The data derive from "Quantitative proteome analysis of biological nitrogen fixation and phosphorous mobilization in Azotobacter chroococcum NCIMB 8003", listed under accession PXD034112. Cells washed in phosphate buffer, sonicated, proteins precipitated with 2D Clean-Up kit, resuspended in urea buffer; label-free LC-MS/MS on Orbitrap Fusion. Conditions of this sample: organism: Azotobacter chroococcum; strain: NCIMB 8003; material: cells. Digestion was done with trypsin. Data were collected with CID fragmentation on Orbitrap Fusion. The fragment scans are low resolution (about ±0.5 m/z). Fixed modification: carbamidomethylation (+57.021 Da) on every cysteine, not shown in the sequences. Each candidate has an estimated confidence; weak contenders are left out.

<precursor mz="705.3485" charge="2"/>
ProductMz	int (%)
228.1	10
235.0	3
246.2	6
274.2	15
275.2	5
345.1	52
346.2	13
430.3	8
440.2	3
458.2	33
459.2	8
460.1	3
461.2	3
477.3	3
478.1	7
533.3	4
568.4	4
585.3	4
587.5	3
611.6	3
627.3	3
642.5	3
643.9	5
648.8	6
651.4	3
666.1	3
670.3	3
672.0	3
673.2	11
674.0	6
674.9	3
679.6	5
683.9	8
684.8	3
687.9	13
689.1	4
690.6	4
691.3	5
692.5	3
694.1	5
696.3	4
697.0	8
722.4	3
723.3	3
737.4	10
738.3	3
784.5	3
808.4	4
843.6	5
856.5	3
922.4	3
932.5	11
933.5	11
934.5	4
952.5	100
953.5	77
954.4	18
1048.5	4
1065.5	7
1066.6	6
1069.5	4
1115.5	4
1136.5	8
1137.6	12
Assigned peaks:
246.2 a2
274.2 b2
345.1 b3
430.3 a4
440.2 b4-H2O
458.2 b4
459.2 b4 M+1
533.3 y9^2
568.4 y4
784.5 y6
952.5 y8
953.5 y8 M+1
1048.5 y9-NH3
1065.5 y9
1136.5 y10
Sequence: SWALPASETEYR
Probability correct: 0.99
Theoretical neutral mass: 1408.6623 Da | Explained intensity: 55% | Backbone bonds with an ion: 5 of 11 | Order not fixed by the main ion series: S1-W2, P5-A6, S7-E8, T9-R12